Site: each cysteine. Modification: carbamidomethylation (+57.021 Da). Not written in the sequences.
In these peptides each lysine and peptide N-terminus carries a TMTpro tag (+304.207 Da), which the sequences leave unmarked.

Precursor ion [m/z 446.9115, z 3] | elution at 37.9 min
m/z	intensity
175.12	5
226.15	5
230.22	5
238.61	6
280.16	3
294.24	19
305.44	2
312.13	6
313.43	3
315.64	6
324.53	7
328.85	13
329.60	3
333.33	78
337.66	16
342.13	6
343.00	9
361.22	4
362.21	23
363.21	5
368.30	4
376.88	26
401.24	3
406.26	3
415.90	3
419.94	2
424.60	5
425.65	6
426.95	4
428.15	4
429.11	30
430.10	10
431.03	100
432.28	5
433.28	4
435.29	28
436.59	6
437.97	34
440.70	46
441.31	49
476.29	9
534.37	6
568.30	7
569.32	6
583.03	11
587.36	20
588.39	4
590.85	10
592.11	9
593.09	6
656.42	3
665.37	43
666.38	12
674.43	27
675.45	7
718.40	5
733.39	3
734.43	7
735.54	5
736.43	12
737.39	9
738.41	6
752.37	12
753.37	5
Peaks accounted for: 175.12 y1 | 312.13 y2 | 568.30 y4 | 665.37 y5 | 333.33 y5²⁺ | 752.37 y6 | 376.88 y6²⁺ | 440.70 y7²⁺ | 362.21 b1 | 587.36 b3 | 674.43 b4 | 337.66 b4²⁺ | 583.03 b8²⁺ | 656.42 b4-H2O | 328.85 b4-H2O²⁺ | 363.21 b1 13C | 588.39 b3 13C | 666.38 y5 13C | 675.45 b4 13C | 753.37 y6 13C
Interpretation: GPQSPQQHR
Reliability: 99%
Not ruled out: n/a
Mass error: +0.1 ppm; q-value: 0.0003; Organism: Homo sapiens

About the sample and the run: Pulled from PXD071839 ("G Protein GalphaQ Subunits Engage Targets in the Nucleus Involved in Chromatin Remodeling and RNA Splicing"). Sample organism: Homo sapiens. Sample details: strain: HEK293A; material: cells; extract: streptavidin pulldown of biotinylated proteins; multiplexed conditions: Galphaq(Q209L)-TurboID, Galphaq(wild type)-TurboID, TurboID-CaaX control. Enzyme used for proteolysis: trypsin. MS instrument: Orbitrap Fusion | fragmentation: CID. Expect fragment mass errors of up to 0.5 m/z.